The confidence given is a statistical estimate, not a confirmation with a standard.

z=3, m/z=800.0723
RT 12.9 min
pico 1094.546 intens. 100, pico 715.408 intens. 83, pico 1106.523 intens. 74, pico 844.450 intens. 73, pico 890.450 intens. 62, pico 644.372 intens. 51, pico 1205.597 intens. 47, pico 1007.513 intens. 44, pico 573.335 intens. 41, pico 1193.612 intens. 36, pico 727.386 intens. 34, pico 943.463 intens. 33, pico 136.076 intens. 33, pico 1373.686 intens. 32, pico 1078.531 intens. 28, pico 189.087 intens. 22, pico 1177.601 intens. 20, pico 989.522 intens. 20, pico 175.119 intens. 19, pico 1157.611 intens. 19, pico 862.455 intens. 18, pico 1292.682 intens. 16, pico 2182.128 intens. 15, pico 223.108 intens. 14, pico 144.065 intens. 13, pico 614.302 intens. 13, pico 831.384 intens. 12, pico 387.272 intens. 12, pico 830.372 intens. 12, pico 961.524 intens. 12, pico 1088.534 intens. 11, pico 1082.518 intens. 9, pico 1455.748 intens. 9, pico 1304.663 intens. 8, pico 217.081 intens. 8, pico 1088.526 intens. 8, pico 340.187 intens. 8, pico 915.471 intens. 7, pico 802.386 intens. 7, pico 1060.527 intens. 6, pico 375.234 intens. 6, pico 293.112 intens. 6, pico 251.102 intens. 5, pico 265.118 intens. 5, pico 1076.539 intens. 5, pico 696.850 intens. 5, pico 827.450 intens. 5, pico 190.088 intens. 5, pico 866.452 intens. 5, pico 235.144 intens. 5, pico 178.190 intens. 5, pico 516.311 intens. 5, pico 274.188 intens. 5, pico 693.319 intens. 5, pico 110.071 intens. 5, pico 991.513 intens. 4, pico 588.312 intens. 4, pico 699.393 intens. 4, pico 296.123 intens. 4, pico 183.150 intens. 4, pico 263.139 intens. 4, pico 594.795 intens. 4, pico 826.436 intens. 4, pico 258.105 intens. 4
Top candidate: DTPLEHHLYVVSYEAAGEIVR
P(correct): 99%
Calculated monoisotopic mass: 2397.1965 Da
Precursor mass error: -0.6 ppm
Backbone bonds with an ion: 16 of 20
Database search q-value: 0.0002
Observed mass: 2397.195 Da
Matched peaks: 110.07 [immonium H] | 136.08 [immonium Y] | 175.12 [y1] | 189.09 [a2] | 217.08 [b2] | 223.11 [int. SY-CO] | 235.14 [int. YV-CO] | 251.10 [int. SY] | 263.14 [int. YV] | 265.12 [int. YE-CO] | 274.19 [y2] | 293.11 [int. YE] | 296.12 [b3-H2O] | 340.19 [int. PLE] | 387.27 [y3] | 516.31 [y4] | 573.34 [y5] | 614.30 [int. PLEHH] | 644.37 [y6] | 693.32 [b6] | 715.41 [y7] | 727.39 [int. PLEHHL] | 802.39 [a7] | 826.44 [y8-H2O] | 830.37 [b7] | 844.45 [y8] | 915.47 [a8] | 943.46 [b8] | 1007.51 [y9] | 1076.54 [y10-H2O] | 1078.53 [a9] | 1094.55 [y10] | 1106.52 [b9] | 1177.60 [a10] | 1193.61 [y11] | 1205.60 [b10] | 1292.68 [y12] | 1304.66 [b11] | 1373.69 [b12-H2O] | 1455.75 [y13] | 2182.13 [y19]

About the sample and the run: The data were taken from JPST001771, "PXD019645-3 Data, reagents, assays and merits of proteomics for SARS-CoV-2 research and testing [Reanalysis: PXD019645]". Recorded for this sample: material: cells. Enzymatic digestion was performed using trypsin. Instrument = Orbitrap Fusion Lumos.